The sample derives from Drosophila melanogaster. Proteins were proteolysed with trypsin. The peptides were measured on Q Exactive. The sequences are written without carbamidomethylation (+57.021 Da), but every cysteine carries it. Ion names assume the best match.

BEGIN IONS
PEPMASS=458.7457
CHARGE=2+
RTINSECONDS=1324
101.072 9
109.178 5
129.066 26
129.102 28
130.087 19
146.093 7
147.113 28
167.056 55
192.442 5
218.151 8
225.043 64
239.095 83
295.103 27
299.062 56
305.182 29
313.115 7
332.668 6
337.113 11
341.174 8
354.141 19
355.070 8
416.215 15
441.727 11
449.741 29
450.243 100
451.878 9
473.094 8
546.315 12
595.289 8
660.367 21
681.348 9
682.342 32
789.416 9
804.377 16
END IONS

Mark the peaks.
[(147.113, "y1"), (218.151, "y2"), (305.182, "y3"), (546.315, "y5"), (660.367, "y6"), (129.102, "y1-H2O"), (130.087, "y1-NH3"), (416.215, "y4-NH3"), (354.141, "b3-NH3"), (595.289, "b5-NH3"), (101.072, "a1"), (449.741, "prec-H2O²⁺")]

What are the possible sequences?
QQNLQSAK
Probability: 99%

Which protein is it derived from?
MIP22547p1 (Ccy-RA, A0A0D4RRR4), residues 833 to 840; number of other genes with the same peptide: 1.

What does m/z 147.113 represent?
The signal at m/z 147.113 corresponds to y1, namely the last residue (K), charge 1+.